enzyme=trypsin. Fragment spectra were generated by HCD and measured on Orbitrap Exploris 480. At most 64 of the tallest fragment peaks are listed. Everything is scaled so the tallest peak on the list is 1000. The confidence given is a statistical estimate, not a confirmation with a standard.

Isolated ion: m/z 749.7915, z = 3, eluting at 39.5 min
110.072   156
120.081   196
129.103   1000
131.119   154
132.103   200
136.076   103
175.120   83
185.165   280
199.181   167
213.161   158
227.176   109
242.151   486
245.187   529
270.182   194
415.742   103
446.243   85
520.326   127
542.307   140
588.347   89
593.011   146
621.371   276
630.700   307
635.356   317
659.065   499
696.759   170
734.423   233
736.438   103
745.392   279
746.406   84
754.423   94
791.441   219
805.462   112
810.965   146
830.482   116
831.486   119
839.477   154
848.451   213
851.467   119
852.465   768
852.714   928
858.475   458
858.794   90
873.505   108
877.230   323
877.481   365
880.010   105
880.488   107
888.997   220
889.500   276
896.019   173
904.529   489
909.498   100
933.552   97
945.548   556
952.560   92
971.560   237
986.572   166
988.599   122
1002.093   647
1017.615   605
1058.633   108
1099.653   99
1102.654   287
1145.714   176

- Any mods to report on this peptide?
  No.

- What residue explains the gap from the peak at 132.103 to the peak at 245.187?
  The difference is 113.084, which corresponds to leucine or isoleucine (L/I), residue mass 113.084.

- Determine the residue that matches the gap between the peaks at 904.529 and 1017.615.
  The gap comes to 113.086. The residue that fits is leucine or isoleucine (L/I), residue mass 113.084.

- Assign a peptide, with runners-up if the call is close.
  VLGLHDVGLLKPGYKADIILI
ID confidence: near certain

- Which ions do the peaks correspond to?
  110.072 is imm H | 132.103 is y1 | 136.076 is imm Y | 185.165 is a2 | 213.161 is b2 | 227.176 is y2-H2O | 245.187 is y2 | 270.182 is b3 | 446.243 is KPGY internal | 520.326 is b5 | 635.356 is b6 | 734.423 is b7 | 791.441 is b8 | 831.486 is b16++ | 880.010 is b17-H2O++ | 880.488 is b17-NH3++ | 904.529 is b9 | 945.548 is b18++ | 1002.093 is b19++ | 1017.615 is b10 | 1058.633 is b20++ | 1102.654 is y10 | 1145.714 is b11